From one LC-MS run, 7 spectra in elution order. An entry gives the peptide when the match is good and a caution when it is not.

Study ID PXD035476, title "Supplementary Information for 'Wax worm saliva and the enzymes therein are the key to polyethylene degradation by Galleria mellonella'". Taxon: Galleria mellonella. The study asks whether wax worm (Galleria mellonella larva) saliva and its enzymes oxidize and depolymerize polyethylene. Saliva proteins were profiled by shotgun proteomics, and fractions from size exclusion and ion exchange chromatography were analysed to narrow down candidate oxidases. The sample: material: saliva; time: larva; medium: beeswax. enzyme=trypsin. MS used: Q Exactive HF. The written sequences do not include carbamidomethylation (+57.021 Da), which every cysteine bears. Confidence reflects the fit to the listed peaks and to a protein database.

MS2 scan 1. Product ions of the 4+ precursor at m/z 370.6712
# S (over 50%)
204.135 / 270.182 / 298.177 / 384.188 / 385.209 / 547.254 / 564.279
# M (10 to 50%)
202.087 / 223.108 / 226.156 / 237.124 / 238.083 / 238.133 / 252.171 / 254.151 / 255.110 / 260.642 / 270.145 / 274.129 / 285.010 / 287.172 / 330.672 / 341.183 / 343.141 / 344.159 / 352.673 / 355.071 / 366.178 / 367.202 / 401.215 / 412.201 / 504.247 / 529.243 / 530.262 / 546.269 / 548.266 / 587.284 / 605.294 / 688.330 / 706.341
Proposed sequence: no reliable match

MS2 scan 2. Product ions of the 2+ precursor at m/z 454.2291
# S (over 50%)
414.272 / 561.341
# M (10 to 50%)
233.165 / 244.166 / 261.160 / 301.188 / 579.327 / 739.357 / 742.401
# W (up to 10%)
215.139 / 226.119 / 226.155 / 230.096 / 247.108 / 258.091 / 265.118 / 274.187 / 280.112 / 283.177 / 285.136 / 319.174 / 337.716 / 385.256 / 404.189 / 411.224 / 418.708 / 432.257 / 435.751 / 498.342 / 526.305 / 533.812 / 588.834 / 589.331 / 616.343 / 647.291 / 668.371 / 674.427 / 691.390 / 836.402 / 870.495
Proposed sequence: APCFLGSR, strong, 90%
Mods: only the fixed ones
Precursor mass error: +6.0 ppm
Residues the ladder does not order: G6-R8
Fragment ions:
ion	m/z
y3 +GSR	319.174
y4 +L	432.257
y5 +F	579.327
y6 +C	739.357
y7 +P	836.402
y7 2+	418.708

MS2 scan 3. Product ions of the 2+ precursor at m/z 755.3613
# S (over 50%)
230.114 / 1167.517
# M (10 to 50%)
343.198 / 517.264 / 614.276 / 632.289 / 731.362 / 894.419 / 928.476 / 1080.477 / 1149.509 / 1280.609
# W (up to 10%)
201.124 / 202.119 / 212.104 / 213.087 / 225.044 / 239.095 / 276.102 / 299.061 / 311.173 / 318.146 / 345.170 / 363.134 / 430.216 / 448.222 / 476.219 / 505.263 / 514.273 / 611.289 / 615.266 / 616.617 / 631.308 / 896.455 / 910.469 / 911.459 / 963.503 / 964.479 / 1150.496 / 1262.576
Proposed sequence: not identified

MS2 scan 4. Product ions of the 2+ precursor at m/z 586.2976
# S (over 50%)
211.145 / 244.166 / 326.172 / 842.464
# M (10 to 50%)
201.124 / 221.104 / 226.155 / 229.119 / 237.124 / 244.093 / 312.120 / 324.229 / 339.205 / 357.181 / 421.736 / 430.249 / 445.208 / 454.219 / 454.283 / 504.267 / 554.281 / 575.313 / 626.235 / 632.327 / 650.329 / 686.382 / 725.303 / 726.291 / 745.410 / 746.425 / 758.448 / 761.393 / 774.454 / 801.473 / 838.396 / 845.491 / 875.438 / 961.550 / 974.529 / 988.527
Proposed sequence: unknown

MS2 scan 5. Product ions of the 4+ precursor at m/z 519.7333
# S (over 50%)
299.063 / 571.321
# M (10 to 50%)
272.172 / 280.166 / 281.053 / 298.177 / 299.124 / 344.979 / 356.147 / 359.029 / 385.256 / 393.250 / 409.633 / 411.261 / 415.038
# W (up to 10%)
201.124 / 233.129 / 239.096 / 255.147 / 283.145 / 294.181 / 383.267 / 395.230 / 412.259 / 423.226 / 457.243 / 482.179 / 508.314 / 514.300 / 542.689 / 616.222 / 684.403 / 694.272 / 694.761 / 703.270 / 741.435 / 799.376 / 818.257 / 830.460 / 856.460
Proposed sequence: none found

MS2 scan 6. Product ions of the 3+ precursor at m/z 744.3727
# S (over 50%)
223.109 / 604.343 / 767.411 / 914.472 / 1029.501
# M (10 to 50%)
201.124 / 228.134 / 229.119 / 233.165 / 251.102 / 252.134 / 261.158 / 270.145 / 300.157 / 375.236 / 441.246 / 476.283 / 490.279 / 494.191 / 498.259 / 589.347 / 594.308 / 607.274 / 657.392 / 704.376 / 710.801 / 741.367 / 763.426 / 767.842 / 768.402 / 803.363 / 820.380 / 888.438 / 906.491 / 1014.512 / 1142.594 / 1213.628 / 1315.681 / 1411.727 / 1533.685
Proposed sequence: no peptide assigned

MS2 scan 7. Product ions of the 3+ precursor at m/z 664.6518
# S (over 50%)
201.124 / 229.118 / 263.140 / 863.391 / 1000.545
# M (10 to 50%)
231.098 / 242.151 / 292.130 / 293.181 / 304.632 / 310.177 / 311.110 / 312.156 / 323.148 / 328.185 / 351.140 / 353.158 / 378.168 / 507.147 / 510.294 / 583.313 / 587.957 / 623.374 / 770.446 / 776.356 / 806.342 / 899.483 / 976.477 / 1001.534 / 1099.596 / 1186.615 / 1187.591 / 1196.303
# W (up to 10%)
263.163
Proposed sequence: unassigned
Several fragments fit a peptide of similar m/z: EVVTEFLSLYK [z=2] - b2 229.118, y2 310.177, b3 328.185, y4 510.294, y5 623.374, y6 770.446, y7 899.483, y9 1099.596